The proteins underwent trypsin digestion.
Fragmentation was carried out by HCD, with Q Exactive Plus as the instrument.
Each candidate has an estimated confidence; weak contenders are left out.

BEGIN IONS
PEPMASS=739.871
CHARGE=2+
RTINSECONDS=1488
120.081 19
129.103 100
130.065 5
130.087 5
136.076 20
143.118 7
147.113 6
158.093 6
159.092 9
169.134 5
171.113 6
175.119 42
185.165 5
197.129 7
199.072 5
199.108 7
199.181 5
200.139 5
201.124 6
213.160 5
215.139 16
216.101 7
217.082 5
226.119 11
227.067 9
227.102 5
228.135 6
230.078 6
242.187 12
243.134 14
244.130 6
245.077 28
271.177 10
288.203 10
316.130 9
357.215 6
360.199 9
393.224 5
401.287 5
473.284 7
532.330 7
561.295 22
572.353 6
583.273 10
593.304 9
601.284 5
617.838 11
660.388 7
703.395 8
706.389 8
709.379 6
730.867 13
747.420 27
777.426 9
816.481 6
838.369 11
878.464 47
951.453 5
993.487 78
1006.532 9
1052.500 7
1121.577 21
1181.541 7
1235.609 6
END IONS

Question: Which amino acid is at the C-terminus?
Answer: It is arginine (R).

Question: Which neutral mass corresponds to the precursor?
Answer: Multiplying (m/z − 1.00728) by 2 gives a neutral mass of 1477.727 Da.

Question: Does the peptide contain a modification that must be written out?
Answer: None to report.

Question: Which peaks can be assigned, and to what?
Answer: 175.119 (y1 +R), 288.203 (y2 +L), 401.287 (y3 +I), 532.330 (y4 +M), 660.388 (y5 +Q), 747.420 (y6 +S), 878.464 (y7 +M), 993.487 (y8 +D), 1121.577 (y9 +K), 561.295 (y9^2+), 617.838 (y10^2+ +L), 245.077 (b2 +ED), 601.284 (b5 +LKD), 158.093 (y1-17), 271.177 (y2-17), 227.067 (b2-18), 583.273 (b5-18), 217.082 (a2), 730.867 (p-18^2+), 216.101 (int SQ), 242.187 (int LK), 244.130 (int KD), 357.215 (int DLK)

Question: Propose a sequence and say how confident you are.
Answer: EDLKDMSQMILR
Match probability: 99%